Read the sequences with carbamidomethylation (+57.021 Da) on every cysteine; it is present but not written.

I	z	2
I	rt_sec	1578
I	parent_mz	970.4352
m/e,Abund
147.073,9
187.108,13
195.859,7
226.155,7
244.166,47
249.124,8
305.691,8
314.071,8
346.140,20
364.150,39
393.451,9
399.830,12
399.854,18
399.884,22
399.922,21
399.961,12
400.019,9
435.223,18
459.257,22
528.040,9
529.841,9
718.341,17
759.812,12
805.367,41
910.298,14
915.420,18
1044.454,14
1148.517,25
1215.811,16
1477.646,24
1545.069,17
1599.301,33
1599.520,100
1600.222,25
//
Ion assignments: 244.166 y2 | 459.257 y4 | 718.341 y7 | 805.367 y8 | 1148.517 y11 | 1477.646 y14 | 249.124 b2 | 364.150 b3 | 226.155 y2-H2O | 915.420 y9-H2O | 1044.454 y10-NH3 | 346.140 b3-H2O
Assignment: FTDVTNNSQQSSGDTNPK [90%]
PTMs: none; Formula: C78H122N24O34; Theoretical neutral mass: 1938.8555 Da; Precursor error: +0.2 ppm; Explained intensity: 41%; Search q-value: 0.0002; Protein match: phospholipase A2 (A0A5K4FAR8); Residues: 598-615; Protein's organism: Schistosoma mansoni; Observed mass: 1938.856 Da

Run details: Species of origin: Schistosoma mansoni. Sample conditions: material: esophageal fragment of adult worm; time: adult, 45 days after mouse infection. Digestion of the proteins employed trypsin. Data were collected on Q Exactive HF.